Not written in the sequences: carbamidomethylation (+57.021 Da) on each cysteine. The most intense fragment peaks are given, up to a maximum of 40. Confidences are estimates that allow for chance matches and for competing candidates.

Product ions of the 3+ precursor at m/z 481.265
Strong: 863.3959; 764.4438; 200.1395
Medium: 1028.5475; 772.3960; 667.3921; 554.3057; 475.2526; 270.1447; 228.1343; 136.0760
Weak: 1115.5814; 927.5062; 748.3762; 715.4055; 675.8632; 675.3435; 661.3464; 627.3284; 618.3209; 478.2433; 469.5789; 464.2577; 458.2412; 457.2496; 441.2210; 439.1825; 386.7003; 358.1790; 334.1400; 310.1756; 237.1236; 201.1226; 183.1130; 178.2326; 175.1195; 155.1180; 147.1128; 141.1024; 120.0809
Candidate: NIVSTYPLIHER
P(correct): 99%
Modified residues: none | Elemental formula: C65H104N18O19 | Calculated mass: 1440.7725 Da | Share of listed intensity explained: 62% | Backbone bonds with an ion: 9 of 11 | Measured neutral mass: 1440.773 Da | Stretches of unproven order: N1-I2, H10-E11
Peak labels: 764.4438 y6; 200.1395 a2; 136.0760 immonium Y; 475.2526 int(TYPL); 228.1343 b2; 667.3921 y5; 554.3057 y4; 1028.5475 y8; 441.2210 y3; 927.5062 y7; 464.2577 y7^2; 175.1195 y1; 1115.5814 y9; 310.1756 b3-17

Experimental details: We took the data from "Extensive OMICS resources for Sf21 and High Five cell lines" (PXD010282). The study's record names Spodoptera frugiperda and Trichoplusia ni. Experimental condition: strain: High Five; material: cells; extract: tryptic peptides, high pH reversed-phase prefractionated; method: MaxQuant Andromeda peak list, HCD FTMS. Protease used: trypsin. Fragments with a clear isotope pattern were recalculated as singly charged ions.